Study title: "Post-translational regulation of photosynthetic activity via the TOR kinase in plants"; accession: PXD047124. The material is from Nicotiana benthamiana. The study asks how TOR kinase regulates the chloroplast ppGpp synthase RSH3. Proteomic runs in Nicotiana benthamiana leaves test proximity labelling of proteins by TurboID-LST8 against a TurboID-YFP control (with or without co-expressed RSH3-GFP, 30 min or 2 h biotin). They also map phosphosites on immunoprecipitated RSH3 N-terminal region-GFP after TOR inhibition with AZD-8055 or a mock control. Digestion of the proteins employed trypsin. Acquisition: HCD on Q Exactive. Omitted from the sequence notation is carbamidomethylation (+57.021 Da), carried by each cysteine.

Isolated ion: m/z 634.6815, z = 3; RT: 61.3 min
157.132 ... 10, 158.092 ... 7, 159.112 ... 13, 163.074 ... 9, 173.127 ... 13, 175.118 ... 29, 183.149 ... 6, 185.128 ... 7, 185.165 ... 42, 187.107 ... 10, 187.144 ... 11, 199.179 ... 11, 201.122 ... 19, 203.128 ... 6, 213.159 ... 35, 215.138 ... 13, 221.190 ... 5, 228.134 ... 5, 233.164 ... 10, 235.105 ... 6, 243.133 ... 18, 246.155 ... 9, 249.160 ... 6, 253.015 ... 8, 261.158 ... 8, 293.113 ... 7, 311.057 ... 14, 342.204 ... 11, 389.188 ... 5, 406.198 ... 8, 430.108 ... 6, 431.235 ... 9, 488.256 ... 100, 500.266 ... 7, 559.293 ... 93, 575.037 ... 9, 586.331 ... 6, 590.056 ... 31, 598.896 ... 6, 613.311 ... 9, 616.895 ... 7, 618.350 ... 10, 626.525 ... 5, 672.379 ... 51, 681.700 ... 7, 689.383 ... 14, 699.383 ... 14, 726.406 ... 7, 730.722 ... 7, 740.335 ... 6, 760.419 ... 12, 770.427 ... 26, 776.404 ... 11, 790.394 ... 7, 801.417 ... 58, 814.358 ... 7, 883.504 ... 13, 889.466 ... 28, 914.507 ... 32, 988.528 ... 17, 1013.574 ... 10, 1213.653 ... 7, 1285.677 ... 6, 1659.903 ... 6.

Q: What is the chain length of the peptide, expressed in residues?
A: 18 amino acid residues.

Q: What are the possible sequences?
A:
- VLEYLAAEVLELAGNAAR - near certain

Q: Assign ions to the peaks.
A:
157.132 LA-CO internal
158.092 y1-NH3+
175.118 y1+
185.128 LA internal
185.165 a2+
213.159 b2+
215.138 LE-CO internal
243.133 LE internal
246.155 y2+
293.113 EY internal
342.204 b3+
406.198 LEY internal
431.235 y4+
488.256 y5+
559.293 y6+
618.350 b5+
672.379 y7+
689.383 b6+
699.383 y14++
760.419 b7+
801.417 y8+
889.466 b8+
914.507 y9+
988.528 b9+
1013.574 y10+
1213.653 y12+

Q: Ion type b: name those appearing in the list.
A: b2, b3, b5, b6, b7, b8 and b9.

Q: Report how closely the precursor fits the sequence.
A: By calculation the m/z is 634.6826, which means an error of -1.7 ppm.

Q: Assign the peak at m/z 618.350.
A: m/z 618.350 is labelled b5+, which refers to the first 5 residues (VLEYL), charge 1+.